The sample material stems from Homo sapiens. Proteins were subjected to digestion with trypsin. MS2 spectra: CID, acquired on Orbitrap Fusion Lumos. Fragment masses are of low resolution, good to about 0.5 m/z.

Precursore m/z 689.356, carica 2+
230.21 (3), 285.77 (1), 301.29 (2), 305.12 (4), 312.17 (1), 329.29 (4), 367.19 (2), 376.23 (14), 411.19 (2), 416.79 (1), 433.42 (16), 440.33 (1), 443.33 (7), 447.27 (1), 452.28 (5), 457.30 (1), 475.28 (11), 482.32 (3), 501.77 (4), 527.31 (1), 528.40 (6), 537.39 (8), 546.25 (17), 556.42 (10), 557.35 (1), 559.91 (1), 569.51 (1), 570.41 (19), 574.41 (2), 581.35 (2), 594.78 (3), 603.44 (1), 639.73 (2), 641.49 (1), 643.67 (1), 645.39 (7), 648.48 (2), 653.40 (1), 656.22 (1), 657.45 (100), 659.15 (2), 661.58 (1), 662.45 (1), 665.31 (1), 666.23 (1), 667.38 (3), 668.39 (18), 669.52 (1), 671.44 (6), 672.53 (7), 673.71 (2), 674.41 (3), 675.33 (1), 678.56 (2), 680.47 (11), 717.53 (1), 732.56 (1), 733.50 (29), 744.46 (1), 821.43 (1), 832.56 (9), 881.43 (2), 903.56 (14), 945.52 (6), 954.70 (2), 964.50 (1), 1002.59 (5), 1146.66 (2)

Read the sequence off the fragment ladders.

The neutral mass of the precursor (m/z 689.356, 2+) is 1376.697 Da.

y fragments, read from the C-terminus, starting with one water and one proton (19.018):
y2 433.42: +414.40 = perhaps G + K(+229.16) (order unknown)
y3 570.41: +136.99 = H
y4 733.50: +163.09 = Y
y5 832.56: +99.06 = V
y6 903.56: +71.00 = A
The whole peptide (MH+) lies 474.14 above the last y ion, matching an unread stretch

b series | from N-terminus | start H+ (1.007):
b? 305.12: +304.11 = an unread stretch
b? 376.23: +71.11 = A
b? 475.28: +99.05 = V
b? 546.25: +70.97 = A
b? 645.39: +99.14 = V
b? 945.52: +300.13 = perhaps H + Y, or N + W (order unknown)
Delta mass, final b ion to full peptide (MH+ minus water): 414.17 = perhaps G + K(+229.16) (order unknown)

Sequence with mass gaps: (304.11 Da)AVAVYH(414.40 Da).

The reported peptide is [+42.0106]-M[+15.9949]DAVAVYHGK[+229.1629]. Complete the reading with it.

[+42.0106]-M[+15.9949]D accounts for the 304.11 gap (calc. 304.073).
GK[+229.1629] accounts for the 414.40 gap (calc. 414.279).
Whole peptide: calculated 1376.696 Da, measured 1376.697.

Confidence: very strong
Identified fragments: {"733.50": "y4", "570.41": "y3", "546.25": "b5", "433.42": "y2", "903.56": "y6", "376.23": "b3", "680.47": "precursor-H2O++", "475.28": "b4", "832.56": "y5", "537.39": "y8++", "645.39": "b6", "945.52": "b8", "452.28": "y6++", "305.12": "b2"}